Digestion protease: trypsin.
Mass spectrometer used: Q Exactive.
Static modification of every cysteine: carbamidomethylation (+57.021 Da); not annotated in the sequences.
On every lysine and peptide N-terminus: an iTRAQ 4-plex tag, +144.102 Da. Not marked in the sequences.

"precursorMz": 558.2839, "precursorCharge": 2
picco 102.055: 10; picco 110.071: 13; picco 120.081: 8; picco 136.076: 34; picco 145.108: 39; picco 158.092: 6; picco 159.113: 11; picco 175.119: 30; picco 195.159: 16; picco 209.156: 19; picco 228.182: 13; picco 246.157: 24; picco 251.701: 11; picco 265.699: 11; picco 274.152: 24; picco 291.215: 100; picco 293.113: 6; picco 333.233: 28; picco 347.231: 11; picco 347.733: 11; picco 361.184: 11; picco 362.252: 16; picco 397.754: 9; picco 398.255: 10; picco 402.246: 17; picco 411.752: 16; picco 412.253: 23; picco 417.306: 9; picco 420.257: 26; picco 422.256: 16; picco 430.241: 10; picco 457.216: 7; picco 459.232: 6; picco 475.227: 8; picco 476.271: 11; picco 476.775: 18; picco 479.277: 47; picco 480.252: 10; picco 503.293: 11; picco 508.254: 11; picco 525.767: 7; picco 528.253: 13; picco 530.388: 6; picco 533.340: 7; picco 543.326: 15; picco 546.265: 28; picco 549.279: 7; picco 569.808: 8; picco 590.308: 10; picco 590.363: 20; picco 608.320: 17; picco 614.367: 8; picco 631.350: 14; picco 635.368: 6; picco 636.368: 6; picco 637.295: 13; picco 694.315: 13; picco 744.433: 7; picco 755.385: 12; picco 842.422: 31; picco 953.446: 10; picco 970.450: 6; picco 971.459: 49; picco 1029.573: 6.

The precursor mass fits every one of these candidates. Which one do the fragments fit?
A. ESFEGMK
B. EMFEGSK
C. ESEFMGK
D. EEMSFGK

The answer is ESFEGMK, option A. b and y ions with a match: 11 for A, 3 for B, 7 for C and 3 for D.

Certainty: secure, 99%
Explained peaks: 102.06 [imm(E)] | 120.08 [imm(F)] | 145.11 [tag ion] | 246.16 [a1] | 274.15 [b1] | 291.22 [y1] | 361.18 [b2] | 422.26 [y2] | 479.28 [y3] | 508.25 [b3] | 549.28 [precursor-H2O²⁺] | 590.31 [y4-H2O] | 608.32 [y4] | 637.30 [b4] | 694.32 [b5] | 755.39 [y5] | 842.42 [y6]